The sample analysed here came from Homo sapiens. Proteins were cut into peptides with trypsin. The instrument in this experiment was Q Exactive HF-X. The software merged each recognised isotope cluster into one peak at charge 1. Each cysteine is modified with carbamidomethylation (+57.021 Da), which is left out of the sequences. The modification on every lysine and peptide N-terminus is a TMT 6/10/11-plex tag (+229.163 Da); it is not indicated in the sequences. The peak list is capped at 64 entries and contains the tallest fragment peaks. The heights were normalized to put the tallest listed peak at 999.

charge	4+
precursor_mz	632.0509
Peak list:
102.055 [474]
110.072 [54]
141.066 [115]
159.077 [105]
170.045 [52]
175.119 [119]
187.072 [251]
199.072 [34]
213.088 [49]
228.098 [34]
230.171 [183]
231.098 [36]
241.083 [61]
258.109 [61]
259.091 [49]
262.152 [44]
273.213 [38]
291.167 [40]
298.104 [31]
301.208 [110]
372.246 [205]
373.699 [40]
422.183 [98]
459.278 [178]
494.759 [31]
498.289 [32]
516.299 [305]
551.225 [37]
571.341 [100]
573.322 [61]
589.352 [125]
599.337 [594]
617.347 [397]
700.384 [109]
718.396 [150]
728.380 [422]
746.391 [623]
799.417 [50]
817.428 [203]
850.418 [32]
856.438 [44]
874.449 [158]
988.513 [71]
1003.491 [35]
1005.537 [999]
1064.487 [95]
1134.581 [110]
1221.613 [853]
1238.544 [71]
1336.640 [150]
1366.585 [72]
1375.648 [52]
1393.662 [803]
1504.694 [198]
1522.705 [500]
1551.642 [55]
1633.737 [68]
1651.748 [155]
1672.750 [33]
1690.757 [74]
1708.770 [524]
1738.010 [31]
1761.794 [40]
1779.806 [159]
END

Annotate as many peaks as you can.
175.119,y1 +R
262.152,y2 +S
422.183,y3 +C
551.225,y4 +E
1005.537,y6 +PK
1134.581,y7 +E
1221.613,y8 +S
1336.640,y9 +D
1393.662,y10 +G
1522.705,y11 +E
1651.748,y12 +E
1708.770,y13 +G
1779.806,y14 +A
301.208,b1 +A
372.246,b2 +A
459.278,b3 +S
516.299,b4 +G
617.347,b5 +T
746.391,b6 +E
817.428,b7 +A
874.449,b8 +G
1003.491,b9 +E
988.513,y6-NH3
494.759,y6-NH3²⁺
1375.648,y10-H2O
1504.694,y11-H2O
1633.737,y12-H2O
1690.757,y13-H2O
1761.794,y14-H2O
498.289,b4-H2O
599.337,b5-H2O
728.380,b6-H2O
799.417,b7-H2O
856.438,b8-H2O
273.213,a1
589.352,a5
718.396,a6
141.066,int. AS-H2O
159.077,int. AS
187.072,int. GE
213.088,int. TE-H2O
231.098,int. TE
241.083,int. EE-H2O
258.109,int. EAG
259.091,int. EE
102.055,imm E
230.171,cleaved tag

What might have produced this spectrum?
1. AASGTEAGEEGDSEPKECSR (99%)

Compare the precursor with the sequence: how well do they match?
With a calculated m/z of 632.0511, the error comes to -0.3 ppm.

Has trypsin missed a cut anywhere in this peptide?
It contains 1, located after K16.